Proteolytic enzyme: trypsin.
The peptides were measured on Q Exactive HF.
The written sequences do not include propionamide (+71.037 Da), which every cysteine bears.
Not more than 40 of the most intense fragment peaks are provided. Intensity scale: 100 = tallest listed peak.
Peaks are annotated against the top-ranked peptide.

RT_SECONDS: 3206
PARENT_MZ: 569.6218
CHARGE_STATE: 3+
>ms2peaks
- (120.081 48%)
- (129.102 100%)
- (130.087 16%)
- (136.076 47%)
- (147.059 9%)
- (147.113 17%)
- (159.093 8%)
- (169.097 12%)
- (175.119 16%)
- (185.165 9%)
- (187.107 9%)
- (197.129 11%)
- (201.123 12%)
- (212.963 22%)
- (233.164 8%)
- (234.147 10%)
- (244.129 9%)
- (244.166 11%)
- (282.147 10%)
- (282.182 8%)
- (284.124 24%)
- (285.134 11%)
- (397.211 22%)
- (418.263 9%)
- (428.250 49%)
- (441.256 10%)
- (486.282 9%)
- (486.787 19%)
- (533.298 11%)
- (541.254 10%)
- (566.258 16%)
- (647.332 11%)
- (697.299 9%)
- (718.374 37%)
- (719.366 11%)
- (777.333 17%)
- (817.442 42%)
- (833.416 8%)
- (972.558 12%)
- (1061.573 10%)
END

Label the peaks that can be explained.
129.10,y1-H2O+
130.09,y1-NH3+
147.11,y1+
169.10,b2-H2O+
187.11,b2+
201.12,y4-NH3++
244.13,b3+
418.26,y4+
533.30,y5+
647.33,y6+
718.37,y7+
777.33,b7+
817.44,y8+
1061.57,y10+

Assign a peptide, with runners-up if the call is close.
VSGVECMIVANDATVK, 99%

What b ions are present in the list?
b2, b3 and b7.

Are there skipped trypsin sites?
Count: 0.